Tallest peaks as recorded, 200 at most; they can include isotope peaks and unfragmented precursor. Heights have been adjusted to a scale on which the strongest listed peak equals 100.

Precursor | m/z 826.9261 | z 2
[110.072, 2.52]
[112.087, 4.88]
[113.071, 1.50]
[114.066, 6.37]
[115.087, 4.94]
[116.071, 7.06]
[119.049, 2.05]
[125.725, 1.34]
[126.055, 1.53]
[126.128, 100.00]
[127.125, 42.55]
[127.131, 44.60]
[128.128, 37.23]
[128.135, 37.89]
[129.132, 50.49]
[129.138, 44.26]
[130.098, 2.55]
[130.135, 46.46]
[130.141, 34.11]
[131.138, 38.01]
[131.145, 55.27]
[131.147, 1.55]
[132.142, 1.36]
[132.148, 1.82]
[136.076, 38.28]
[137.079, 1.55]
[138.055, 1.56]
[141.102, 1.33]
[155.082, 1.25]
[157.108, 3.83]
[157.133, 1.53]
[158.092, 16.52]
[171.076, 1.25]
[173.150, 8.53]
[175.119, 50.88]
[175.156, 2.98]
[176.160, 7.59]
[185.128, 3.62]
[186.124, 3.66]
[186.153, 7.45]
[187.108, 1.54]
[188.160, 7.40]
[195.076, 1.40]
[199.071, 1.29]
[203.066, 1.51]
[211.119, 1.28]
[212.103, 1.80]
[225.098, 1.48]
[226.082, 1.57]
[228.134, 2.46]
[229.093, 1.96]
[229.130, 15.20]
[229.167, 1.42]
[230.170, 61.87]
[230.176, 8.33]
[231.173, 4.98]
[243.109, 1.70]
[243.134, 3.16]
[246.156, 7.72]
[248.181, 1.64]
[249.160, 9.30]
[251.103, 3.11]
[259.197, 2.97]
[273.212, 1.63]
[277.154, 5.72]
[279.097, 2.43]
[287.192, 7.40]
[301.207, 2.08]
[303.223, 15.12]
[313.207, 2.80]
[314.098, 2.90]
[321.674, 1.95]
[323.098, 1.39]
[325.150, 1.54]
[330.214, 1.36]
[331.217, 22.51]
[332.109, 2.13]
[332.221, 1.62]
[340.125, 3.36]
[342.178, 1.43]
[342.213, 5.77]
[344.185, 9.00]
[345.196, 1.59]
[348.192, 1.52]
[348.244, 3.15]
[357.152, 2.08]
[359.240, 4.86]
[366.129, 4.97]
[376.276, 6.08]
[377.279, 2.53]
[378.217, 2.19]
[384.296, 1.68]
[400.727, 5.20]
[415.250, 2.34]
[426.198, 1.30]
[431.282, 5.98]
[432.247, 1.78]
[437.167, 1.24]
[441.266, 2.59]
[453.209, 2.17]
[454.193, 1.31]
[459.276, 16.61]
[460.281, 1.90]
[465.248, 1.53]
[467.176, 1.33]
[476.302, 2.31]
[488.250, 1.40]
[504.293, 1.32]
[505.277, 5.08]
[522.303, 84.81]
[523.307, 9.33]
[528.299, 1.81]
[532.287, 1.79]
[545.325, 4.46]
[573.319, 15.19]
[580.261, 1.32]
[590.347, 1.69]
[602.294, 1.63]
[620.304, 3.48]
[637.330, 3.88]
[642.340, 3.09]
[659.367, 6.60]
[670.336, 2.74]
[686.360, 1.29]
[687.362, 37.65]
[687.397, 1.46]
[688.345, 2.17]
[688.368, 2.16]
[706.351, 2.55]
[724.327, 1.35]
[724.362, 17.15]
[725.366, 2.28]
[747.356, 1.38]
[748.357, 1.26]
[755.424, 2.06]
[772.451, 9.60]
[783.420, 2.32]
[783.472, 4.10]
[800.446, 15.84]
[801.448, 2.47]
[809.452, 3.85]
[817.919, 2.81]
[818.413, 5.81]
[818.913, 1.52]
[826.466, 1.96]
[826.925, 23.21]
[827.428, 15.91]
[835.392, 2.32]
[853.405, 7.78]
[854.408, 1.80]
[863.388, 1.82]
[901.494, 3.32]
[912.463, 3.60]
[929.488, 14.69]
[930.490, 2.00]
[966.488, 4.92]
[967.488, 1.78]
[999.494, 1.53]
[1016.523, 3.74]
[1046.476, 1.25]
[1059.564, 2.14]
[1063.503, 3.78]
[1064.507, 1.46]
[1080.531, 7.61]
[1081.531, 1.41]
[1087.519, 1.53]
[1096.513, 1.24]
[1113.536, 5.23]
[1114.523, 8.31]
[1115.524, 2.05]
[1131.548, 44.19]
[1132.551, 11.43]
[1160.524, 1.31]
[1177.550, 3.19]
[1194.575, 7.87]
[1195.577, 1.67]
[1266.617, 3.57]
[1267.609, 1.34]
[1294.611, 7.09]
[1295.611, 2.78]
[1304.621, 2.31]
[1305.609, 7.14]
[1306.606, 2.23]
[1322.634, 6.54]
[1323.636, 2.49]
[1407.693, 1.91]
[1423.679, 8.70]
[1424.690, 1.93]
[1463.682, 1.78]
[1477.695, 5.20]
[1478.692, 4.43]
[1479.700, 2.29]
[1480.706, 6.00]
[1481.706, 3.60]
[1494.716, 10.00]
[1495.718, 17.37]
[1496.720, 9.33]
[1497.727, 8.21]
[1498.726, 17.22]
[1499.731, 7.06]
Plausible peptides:
1. [+229.1629]-TQNNLESDYLAR	99%
Modified residues: a TMT 6/10/11-plex tag on the N-terminus; Precursor mass error: +0.5 ppm; Share of listed intensity explained: 81%; Backbone bonds with an ion: 11 of 11; Protein: Uncharacterized protein FLJ45252 (Q6ZSR9); Position in protein: 20-31; Taxon: Homo sapiens; Precursor neutral mass: 1651.838 Da; Order not shown by the fragments: none
Explained peaks:
* 112.087 = R-NH3 immonium
* 126.128 = reporter
* 127.125 = reporter
* 127.131 = reporter
* 128.128 = reporter
* 128.135 = reporter
* 129.132 = reporter
* 129.138 = reporter
* 130.135 = reporter
* 130.141 = reporter
* 131.138 = reporter
* 131.145 = reporter
* 131.147 = reporter
* 132.142 = reporter iso1
* 132.148 = reporter iso1
* 136.076 = Y immonium
* 137.079 = Y immonium iso1
* 157.108 = y1-H2O
* 157.133 = internal-LA-CO
* 158.092 = y1-NH3
* 175.119 = y1
* 185.128 = internal-LA
* 203.066 = internal-SD
* 228.134 = internal-NL
* 229.093 = internal-NN
* 229.130 = y2-NH3
* 230.170 = tag ion
* 231.173 = tag ion iso1
* 243.109 = internal-QN
* 243.134 = internal-LE
* 246.156 = y2
* 249.160 = internal-YL-CO
* 251.103 = internal-DY-CO
* 277.154 = internal-YL
* 279.097 = internal-DY
* 303.223 = a1
* 314.098 = internal-ESD-H2O
* 331.217 = b1
* 332.109 = internal-ESD
* 332.221 = b1 iso1
* 342.178 = internal-NNL
* 342.213 = y3-NH3
* 348.192 = internal-YLA
* 357.152 = internal-QNN
* 359.240 = y3
* 366.129 = internal-SDY
* 431.282 = a2
* 441.266 = b2-H2O
* 459.276 = b2
* 460.281 = b2 iso1
* 504.293 = y4-H2O
* 505.277 = y4-NH3
* 522.303 = y4
* 523.307 = y4 iso1
* 545.325 = a3
* 573.319 = b3
* 620.304 = y5-NH3
* 637.330 = y5
* 659.367 = a4
* 670.336 = b4-NH3
* 687.362 = b4
* 688.368 = b4 iso1
* 706.351 = y6-H2O
* 724.362 = y6
* 725.366 = y6 iso1
* 772.451 = a5
* 783.420 = b5-NH3
* 800.446 = b5
* 801.448 = b5 iso1
* 817.919 = precursor-H2O++
* 818.413 = precursor-NH3++
* 818.913 = precursor-NH3++ iso1
* 826.925 = precursor++
* 827.428 = precursor++ iso1
* 835.392 = y7-H2O
* 853.405 = y7
* 854.408 = y7 iso1
* 901.494 = a6
* 912.463 = b6-NH3
* 929.488 = b6
* 930.490 = b6 iso1
* 966.488 = y8
* 967.488 = y8 iso1
* 999.494 = b7-NH3
* 1016.523 = b7
* 1063.503 = y9-NH3
* 1064.507 = y9-NH3 iso1
* 1080.531 = y9
* 1081.531 = y9 iso1
* 1113.536 = b8-H2O
* 1114.523 = b8-NH3
* 1115.524 = b8-NH3 iso1
* 1131.548 = b8
* 1132.551 = b8 iso1
* 1177.550 = y10-NH3
* 1194.575 = y10
* 1195.577 = y10 iso1
* 1266.617 = a9
* 1294.611 = b9
* 1295.611 = b9 iso1
* 1304.621 = y11-H2O
* 1305.609 = y11-NH3
* 1306.606 = y11-NH3 iso1
* 1322.634 = y11
* 1323.636 = y11 iso1
* 1407.693 = b10

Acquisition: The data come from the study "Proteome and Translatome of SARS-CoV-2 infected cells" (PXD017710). Species sampled: Homo sapiens. The sample: run type: fraction series; material: cells; fraction: 2. Digested with trypsin. How were the spectra acquired? On Q Exactive HF, using HCD.